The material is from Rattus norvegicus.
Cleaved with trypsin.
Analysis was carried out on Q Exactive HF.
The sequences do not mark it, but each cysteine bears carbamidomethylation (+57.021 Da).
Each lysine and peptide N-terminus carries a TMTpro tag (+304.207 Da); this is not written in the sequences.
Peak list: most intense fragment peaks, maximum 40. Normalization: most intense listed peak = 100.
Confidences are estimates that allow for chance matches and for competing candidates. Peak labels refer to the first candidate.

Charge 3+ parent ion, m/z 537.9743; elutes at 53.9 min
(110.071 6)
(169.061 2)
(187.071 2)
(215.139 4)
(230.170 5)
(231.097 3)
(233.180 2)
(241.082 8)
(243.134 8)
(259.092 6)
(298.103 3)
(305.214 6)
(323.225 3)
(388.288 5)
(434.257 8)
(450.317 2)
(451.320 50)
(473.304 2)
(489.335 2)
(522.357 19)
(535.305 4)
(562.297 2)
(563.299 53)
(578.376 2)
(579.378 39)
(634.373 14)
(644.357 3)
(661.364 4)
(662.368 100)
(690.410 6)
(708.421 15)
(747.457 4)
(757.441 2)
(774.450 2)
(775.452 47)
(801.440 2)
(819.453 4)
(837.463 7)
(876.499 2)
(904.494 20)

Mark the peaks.
451.32  y1
522.36  y2
579.38  y3
708.42  y4
837.46  y5
434.26  b1
563.30  b2
662.37  b3
775.45  b4
904.49  b5
690.41  y4-H2O
819.45  y5-H2O
644.36  b3-H2O
757.44  b4-H2O
535.31  a2
634.37  a3
747.46  a4
876.50  a5
169.06  int(EG-H2O)
187.07  int(EG)
215.14  int(LE-CO)
231.10  int(EE-CO)
241.08  int(EE-H2O)
243.13  int(LE)
259.09  int(EE)
305.21  cleaved tag

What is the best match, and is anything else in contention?
EEVLEEGAK
Match confidence: 0.99
Alternatives: n/a

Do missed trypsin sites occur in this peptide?
None were missed.

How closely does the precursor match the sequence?
m/z calculated: 537.9744. Resulting error: -0.1 ppm.